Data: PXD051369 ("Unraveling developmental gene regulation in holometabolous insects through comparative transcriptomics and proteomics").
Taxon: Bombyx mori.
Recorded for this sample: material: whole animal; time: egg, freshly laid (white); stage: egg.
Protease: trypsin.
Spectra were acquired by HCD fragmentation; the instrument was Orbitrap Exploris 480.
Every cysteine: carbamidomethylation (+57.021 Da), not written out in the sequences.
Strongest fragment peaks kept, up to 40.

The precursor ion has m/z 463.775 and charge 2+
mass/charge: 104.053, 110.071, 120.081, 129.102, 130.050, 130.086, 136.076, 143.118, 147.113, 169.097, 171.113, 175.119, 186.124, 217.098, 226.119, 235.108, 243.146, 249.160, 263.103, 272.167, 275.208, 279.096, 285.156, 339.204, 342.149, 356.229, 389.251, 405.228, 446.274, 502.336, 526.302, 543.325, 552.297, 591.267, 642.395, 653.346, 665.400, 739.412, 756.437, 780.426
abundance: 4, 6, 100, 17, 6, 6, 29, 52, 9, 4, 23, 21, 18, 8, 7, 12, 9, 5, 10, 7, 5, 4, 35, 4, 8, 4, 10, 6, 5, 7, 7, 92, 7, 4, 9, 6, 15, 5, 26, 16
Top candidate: GINVPSLAR (confidence 0.99)
PTMs: none; Share of listed intensity explained: 45%; Bonds covered: 5 of 8; Measured neutral mass: 925.535 Da; Order taken from the database: G1-I2, S6-A8
Ion assignments:
a2	143.118
b2	171.113
y1	175.119
y5(2+)	272.167
b3	285.156
y4	446.274
y5-17	526.302
y5	543.325
y6	642.395
y7-17	739.412
y7	756.437